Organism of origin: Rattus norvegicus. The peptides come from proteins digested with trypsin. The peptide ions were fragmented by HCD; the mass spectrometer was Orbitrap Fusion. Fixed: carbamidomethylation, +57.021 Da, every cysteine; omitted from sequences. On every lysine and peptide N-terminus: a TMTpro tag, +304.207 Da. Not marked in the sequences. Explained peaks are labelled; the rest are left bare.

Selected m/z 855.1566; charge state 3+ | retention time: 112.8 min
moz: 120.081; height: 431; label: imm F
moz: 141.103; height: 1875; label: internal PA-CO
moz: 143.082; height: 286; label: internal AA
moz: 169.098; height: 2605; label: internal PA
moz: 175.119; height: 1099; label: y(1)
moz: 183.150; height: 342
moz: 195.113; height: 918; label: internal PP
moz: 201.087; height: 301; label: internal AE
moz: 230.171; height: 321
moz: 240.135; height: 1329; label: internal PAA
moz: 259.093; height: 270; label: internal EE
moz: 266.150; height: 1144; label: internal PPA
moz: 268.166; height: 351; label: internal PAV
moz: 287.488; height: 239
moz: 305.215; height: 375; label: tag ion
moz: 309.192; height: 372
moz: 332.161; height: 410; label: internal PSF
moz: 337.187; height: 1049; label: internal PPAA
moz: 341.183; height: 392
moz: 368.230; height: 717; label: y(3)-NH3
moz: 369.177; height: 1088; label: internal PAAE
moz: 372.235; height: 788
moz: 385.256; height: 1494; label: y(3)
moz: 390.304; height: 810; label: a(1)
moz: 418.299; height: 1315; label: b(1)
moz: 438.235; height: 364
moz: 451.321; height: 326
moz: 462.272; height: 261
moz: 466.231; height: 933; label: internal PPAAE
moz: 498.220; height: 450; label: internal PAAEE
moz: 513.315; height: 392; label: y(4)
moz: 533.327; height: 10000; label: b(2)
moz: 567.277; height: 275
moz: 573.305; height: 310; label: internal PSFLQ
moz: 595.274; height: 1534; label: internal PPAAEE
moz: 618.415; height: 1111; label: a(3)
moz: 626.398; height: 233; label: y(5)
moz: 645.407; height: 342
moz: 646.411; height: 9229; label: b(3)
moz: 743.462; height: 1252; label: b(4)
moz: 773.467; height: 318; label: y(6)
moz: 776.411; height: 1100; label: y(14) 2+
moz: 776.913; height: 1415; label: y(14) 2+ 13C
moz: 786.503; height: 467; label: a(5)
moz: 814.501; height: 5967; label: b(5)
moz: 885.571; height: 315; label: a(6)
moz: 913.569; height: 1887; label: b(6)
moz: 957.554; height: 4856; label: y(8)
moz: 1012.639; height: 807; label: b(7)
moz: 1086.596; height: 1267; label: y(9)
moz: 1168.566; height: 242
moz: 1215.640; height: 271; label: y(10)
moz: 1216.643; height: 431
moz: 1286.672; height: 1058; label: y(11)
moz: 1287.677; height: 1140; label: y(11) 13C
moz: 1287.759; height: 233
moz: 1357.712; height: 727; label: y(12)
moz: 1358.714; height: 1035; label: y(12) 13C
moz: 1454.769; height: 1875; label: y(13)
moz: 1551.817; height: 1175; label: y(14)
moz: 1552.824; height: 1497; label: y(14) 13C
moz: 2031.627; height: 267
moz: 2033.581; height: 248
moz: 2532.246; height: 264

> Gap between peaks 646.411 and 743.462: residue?
A gap of 97.051 fits proline (P), residue mass 97.053.

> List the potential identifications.
LDIPAVVPPAAEEPSFLQPLR, probability 0.99

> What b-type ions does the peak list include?
b1, b2, b3, b4, b5, b6 and b7.